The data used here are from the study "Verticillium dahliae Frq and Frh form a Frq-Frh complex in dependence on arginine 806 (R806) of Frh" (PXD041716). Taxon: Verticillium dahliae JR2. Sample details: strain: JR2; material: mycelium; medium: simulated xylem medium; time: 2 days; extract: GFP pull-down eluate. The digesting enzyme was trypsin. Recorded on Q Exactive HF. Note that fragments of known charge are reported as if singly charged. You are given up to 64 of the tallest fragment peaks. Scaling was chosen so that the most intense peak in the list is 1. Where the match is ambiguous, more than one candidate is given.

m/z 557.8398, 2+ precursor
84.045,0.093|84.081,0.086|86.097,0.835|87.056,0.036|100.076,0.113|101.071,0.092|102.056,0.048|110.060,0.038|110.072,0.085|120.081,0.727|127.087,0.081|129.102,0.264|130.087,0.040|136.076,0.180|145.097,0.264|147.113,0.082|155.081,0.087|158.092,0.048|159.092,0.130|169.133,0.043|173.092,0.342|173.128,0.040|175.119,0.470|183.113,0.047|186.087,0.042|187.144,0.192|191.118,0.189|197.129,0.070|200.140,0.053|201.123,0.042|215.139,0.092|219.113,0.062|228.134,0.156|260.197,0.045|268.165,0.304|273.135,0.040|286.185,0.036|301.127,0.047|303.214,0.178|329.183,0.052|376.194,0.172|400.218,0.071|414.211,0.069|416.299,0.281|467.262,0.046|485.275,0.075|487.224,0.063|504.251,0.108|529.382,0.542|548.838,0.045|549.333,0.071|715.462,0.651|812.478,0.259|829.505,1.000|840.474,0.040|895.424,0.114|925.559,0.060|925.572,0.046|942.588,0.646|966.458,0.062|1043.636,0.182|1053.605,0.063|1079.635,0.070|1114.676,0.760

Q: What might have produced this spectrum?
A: ATLNWLIKR - 99%

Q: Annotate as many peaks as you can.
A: 84.081 -> immonium K-17, 86.097 -> immonium L/I, 87.056 -> immonium N, 145.097 -> a2, 155.081 -> b2-18, 158.092 -> y1-17, 159.092 -> immonium W, 173.092 -> b2, 175.119 -> y1, 187.144 -> int. TL-28, 197.129 -> int. TL-18, 200.140 -> int. LN-28, 215.139 -> int. TL, 228.134 -> int. LN, 268.165 -> b3-18, 273.135 -> int. NW-28, 286.185 -> y2-17, 301.127 -> int. NW, 303.214 -> y2, 329.183 -> int. TLN, 400.218 -> b4, 414.211 -> int. LNW, 416.299 -> y3, 529.382 -> y4, 548.838 -> parent-18(2+), 715.462 -> y5, 829.505 -> y6, 925.559 -> y7-17, 942.588 -> y7, 1043.636 -> y8, 1114.676 -> parent

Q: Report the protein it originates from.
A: Aflatoxin biosynthesis ketoreductase nor-1 (VDGE_03485, A0A444RT33), residues 174 to 182; the same sequence is also encoded elsewhere (other genes: 1).

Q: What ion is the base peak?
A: m/z 829.505 corresponds to y6, i.e. the last 6 residues (NWLIKR), charge 1+.

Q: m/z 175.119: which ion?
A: What appears at m/z 175.119 is y1, namely the last residue (R), charge 1+.